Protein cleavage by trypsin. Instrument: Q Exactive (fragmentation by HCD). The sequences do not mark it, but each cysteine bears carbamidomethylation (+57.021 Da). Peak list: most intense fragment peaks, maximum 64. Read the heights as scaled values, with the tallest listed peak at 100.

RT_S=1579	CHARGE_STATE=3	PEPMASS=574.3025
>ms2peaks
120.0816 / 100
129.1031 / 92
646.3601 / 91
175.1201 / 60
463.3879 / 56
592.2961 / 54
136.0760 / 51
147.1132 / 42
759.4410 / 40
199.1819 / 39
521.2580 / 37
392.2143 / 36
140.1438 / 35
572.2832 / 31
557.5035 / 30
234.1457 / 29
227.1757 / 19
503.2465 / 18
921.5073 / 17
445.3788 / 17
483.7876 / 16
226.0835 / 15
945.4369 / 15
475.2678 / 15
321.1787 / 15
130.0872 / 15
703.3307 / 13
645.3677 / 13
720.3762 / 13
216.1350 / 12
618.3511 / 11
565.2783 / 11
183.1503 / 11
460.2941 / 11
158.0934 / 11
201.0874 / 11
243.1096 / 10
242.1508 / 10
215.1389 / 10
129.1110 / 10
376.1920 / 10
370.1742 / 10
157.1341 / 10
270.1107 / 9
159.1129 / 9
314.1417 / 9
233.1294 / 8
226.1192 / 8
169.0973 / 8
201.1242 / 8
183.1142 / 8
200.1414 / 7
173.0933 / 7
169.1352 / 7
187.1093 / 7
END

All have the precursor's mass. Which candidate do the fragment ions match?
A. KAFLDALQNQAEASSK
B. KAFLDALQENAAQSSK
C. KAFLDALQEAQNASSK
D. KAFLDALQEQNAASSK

(A)

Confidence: firm, 99%
Interpreted peaks: 120.0816: imm F, 129.1031: y1-H2O, 130.0872: y1-NH3, 147.1132: y1, 173.0933: int. AE-CO, 183.1142: b2-NH3, 200.1414: b2, 201.0874: int. AE, 216.1350: y2-H2O, 234.1457: y2, 242.1508: int. LQ, 243.1096: int. QN, 321.1787: y3, 392.2143: y4, 460.2941: b4, 503.2465: y5-H2O, 521.2580: y5, 565.2783: y11-NH3++, 592.2961: y6, 646.3601: b6, 703.3307: y7-NH3, 759.4410: b7, 945.4369: y9-NH3